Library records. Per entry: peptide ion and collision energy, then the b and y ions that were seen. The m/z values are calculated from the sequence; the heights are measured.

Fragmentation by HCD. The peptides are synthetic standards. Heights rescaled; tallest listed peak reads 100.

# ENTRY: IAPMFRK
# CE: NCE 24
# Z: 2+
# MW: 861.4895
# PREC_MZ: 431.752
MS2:
339.691 <100> "y5++"
678.376 <29> "y5+"
185.128 <11> "b2+"
375.210 <11> "y6++"
450.282 <4> "y3+"
581.323 <4> "y4+"
749.413 <3> "y6+"

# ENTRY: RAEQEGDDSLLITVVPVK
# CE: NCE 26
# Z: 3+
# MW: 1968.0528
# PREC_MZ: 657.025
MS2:
642.419 <100> "y6+"
755.503 <94> "y7+"
1101.481 <76> "b10+"
343.234 <65> "y3+"
868.587 <50> "y8+"
988.397 <41> "b9+"
1214.565 <35> "b11+"
541.371 <32> "y5+"
442.302 <26> "y4+"
494.702 <26> "b9++"
607.786 <26> "b11++"
147.113 <12> "y1+"
551.244 <12> "b10++"
664.328 <12> "b12++"
714.852 <12> "b13++"
901.365 <12> "b8+"
378.255 <9> "y7++"
485.247 <9> "b4+"
357.188 <6> "b3+"
434.797 <6> "y8++"
614.289 <6> "b5+"
786.338 <6> "b7+"
451.186 <3> "b8++"

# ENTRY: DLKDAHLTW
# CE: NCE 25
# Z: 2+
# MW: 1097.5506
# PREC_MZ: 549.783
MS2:
447.738 <100> "b8++"
306.145 <89> "y2+"
793.420 <73> "b7+"
205.097 <70> "y1+"
492.269 <63> "y8++"
680.336 <43> "b6+"
870.447 <40> "y7+"
435.727 <38> "y7++"
894.468 <35> "b8+"
397.214 <30> "b7++"
742.352 <22> "y6+"
229.118 <17> "b2+"
340.672 <14> "b6++"
472.240 <10> "b4+"
543.277 <7> "b5+"
556.288 <7> "y4+"
419.229 <6> "y3+"
627.325 <5> "y5+"

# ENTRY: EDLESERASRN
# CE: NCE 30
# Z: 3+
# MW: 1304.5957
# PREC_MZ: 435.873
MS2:
474.728 <100> "y8++"
410.207 <98> "y7++"
531.270 <46> "y9++"
588.784 <19> "y10++"
302.170 <8> "y5++"
366.691 <7> "y6++"
447.231 <5> "y4+"
245.077 <4> "b2+"
133.061 <2> "y1+"
376.194 <2> "y3+"

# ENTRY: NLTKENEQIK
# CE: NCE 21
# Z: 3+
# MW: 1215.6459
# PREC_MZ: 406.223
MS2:
495.267 <100> "y8++"
551.809 <21> "y9++"
444.743 <10> "y7++"
760.384 <9> "y6+"
228.134 <8> "b2+"
147.113 <5> "y1+"
260.197 <4> "y2+"
388.255 <3> "y3+"
631.341 <3> "y5+"
517.298 <2> "y4+"

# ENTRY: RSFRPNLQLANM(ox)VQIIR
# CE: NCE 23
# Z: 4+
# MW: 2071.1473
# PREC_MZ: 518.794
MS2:
529.346 <100> "y4+"
482.254 <92> "b12+++"
649.360 <81> "b11++"
722.878 <62> "b12++"
628.414 <32> "y5+"
592.338 <31> "b10++"
500.278 <30> "b8++"
401.287 <29> "y3+"
556.820 <22> "b9++"
772.412 <12> "b13++"
288.203 <11> "y2+"
433.242 <8> "b11+++"
175.119 <7> "y1+"
515.277 <7> "b13+++"
395.228 <6> "b10+++"
445.250 <6> "y7++"
265.176 <4> "y4++"
314.711 <4> "y5++"
388.228 <4> "y6++"
775.449 <4> "y6+"
889.492 <4> "y7+"
601.340 <3> "y10++"
758.406 <3> "b6+"
836.441 <3> "b14++"
333.854 <2> "b8+++"
537.310 <2> "y9++"
595.658 <2> "b15+++"
557.963 <1> "b14+++"
633.352 <1> "b16+++"

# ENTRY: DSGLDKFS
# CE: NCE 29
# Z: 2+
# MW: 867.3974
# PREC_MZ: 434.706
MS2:
666.346 <100> "y6+"
496.240 <80> "y4+"
203.066 <65> "b2+"
106.050 <40> "y1+"
609.324 <27> "y5+"
763.362 <24> "b7+"
381.213 <22> "y3+"
373.172 <19> "b4+"
260.088 <15> "b3+"
253.118 <13> "y2+"
377.193 <13> "y7++"
488.199 <11> "b5+"
305.166 <9> "y5++"
382.185 <8> "b7++"
616.294 <6> "b6+"
753.378 <4> "y7+"
333.676 <2> "y6++"

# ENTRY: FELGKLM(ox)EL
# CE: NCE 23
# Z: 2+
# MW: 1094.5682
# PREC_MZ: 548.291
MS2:
819.464 <100> "y7+"
277.118 <79> "b2+"
706.380 <36> "y6+"
482.744 <10> "b8++"
948.507 <10> "y8+"
390.202 <8> "b3+"
410.236 <7> "y7++"
835.438 <7> "b7+"
964.481 <6> "b8+"
132.102 <3> "y1+"
261.145 <2> "y2+"
408.180 <2> "y3+"
521.264 <2> "y4+"
649.359 <2> "y5+"
474.757 <1> "y8++"

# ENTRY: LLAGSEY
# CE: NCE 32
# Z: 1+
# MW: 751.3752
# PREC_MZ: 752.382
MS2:
227.175 <100> "b2+"
526.214 <19> "y5+"
298.213 <18> "b3+"
311.124 <17> "y2+"
182.081 <16> "y1+"
398.156 <11> "y3+"
355.234 <9> "b4+"
442.266 <7> "b5+"
639.298 <7> "y6+"
571.309 <6> "b6+"
455.177 <5> "y4+"

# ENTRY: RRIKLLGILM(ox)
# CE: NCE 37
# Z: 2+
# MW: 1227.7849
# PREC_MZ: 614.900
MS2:
475.835 <100> "b8++"
532.377 <88> "b9++"
166.053 <50> "y1+"
419.293 <36> "b7++"
279.137 <32> "y2+"
837.578 <12> "b7+"
390.782 <11> "b6++"
950.662 <11> "b8+"
334.240 <5> "b5++"
554.389 <5> "b4+"
667.473 <5> "b5+"
1063.746 <5> "b9+"
313.210 <4> "b2+"
426.294 <4> "b3+"
780.557 <4> "b6+"